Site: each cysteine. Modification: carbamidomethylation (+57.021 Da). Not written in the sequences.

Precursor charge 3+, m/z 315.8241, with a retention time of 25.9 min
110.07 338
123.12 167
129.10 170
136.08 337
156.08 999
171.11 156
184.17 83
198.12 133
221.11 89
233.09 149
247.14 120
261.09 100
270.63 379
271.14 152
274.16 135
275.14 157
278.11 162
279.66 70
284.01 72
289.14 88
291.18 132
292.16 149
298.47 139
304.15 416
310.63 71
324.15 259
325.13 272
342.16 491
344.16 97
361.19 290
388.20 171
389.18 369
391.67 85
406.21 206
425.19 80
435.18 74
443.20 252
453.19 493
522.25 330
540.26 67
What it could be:
#1 KYNPTWH	99%
Calculated monoisotopic mass: 944.4505 Da
Matched intensity: 57%
Backbone bonds with an ion: 5 of 6
Identified fragments: y1 156.08; y2 342.16; y4²⁺ 270.63; b3-NH3 389.18; H immonium 110.07; Y immonium 136.08; y4-H2O 522.25; y2-H2O 324.15; y3 443.20; b3 406.21; b3-H2O 388.20; YN internal 278.11; b2-NH3 275.14; b2 292.16; b2-H2O 274.16; y3-H2O 425.19; y4 540.26

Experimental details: Organism: Homo sapiens. Fragmentation type: HCD.